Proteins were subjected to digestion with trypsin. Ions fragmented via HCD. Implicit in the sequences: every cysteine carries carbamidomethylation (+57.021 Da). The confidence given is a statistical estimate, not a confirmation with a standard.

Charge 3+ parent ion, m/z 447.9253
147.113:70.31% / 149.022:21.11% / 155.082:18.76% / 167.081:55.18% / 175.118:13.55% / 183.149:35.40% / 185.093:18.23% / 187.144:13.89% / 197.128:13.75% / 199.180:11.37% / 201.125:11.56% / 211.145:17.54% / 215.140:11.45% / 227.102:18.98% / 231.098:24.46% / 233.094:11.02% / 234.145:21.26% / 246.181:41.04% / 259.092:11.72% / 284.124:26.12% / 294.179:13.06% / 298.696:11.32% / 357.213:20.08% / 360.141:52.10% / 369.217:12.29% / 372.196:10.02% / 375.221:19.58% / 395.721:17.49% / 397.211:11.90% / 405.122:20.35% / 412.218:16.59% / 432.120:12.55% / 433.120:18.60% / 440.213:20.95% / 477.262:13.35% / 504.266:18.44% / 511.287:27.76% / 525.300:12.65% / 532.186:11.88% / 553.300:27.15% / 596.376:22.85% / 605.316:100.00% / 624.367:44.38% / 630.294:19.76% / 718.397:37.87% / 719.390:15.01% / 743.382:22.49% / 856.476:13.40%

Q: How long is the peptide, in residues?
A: The peptide has 12 residues.

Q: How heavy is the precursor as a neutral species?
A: 1340.754 Da, which is the difference m/z − 1.00728 multiplied by 3.

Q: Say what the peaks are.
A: 147.113 [y1 +K]; 246.181 [y2 +V]; 375.221 [y3 +E]; 504.266 [y4 +E]; 605.316 [y5 +T]; 718.397 [y6 +I]; 511.287 [b5]; 624.367 [b6 +I]; 357.213 [y3-18]; 211.145 [b2-17]; 596.376 [a6]; 284.124 [internal-GPE]; 360.141 [internal-TEE]; 397.211 [internal-GPEI]; 412.218 [internal-KGPE]

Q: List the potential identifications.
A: VKGPEIITEEVK, 0.99